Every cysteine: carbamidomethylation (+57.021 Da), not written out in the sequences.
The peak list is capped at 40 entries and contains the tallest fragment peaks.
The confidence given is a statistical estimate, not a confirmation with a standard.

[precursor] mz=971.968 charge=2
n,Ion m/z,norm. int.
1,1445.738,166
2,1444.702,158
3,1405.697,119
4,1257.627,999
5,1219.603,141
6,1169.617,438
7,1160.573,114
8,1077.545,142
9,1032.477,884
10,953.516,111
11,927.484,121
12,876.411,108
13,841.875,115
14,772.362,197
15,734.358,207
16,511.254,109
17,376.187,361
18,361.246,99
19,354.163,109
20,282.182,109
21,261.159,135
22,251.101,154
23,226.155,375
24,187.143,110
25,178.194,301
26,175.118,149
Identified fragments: 175.118 y1 | 226.155 internal PK | 261.159 b2 | 376.187 b3 | 772.362 y7 | 876.411 b15-NH3²⁺ | 1032.477 y9 | 1160.573 y10 | 1257.627 y11
Suggested sequence: LFDYFPKPYPNS[Formyl]EAAR
Reliability: 0.35
Alternatives: other (confidence 0.65)

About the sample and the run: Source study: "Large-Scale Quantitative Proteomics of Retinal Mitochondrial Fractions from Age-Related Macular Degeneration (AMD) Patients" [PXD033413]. The sample comes from Homo sapiens. Experimental condition: material: retinal pigment epithelium, organelle-enriched fraction; clinical group: no AMD (Minnesota Grading System stage 1). Enzyme used for proteolysis: trypsin. MS used: Orbitrap Fusion Lumos.